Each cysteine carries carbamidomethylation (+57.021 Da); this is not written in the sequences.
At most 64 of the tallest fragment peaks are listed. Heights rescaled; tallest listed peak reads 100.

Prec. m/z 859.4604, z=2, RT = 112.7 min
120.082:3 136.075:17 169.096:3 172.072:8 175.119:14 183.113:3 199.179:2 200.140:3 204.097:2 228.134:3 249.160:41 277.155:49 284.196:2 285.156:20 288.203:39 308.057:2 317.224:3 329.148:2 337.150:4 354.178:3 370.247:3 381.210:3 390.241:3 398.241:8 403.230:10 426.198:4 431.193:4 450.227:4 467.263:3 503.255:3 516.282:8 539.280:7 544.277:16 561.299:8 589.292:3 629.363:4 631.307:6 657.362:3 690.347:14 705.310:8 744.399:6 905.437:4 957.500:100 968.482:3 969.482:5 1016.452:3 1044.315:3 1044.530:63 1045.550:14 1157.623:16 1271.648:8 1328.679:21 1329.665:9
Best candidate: LYIGNLSPAVTADDLR - confident
Molecular formula: C76H124N20O25 | Error: +0.9 ppm | Matched intensity: 79% | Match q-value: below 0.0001 | Protein match: Insulin-like growth factor 2 mRNA-binding protein 2 (IGF2BP2, Q9Y6M1) | Location: 5-20 | Residues whose order the peaks leave open: L1-Y2, P8-V10, A12-D13
Fragment matches: 175.12 = y1, 288.20 = y2, 403.23 = y3, 589.29 = y5, 690.35 = y6, 957.50 = y9, 1044.53 = y10, 1157.62 = y11, 1271.65 = y12, 1328.68 = y13, 277.16 = b2, 390.24 = b3, 561.30 = b5, 544.28 = b5-NH3, 657.36 = b6-NH3, 744.40 = b7-NH3, 249.16 = a2, 169.10 = int. PA, 172.07 = int. GN, 200.14 = int. NL-CO, 228.13 = int. NL, 285.16 = int. IGN, 398.24 = int. IGNL, 136.08 = imm Y

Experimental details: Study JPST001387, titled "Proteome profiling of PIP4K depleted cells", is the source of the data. Taxon: Homo sapiens. Experimental condition: strain: U2OS; material: cells. The peptides result from digestion with trypsin. Analysis was carried out on Q Exactive.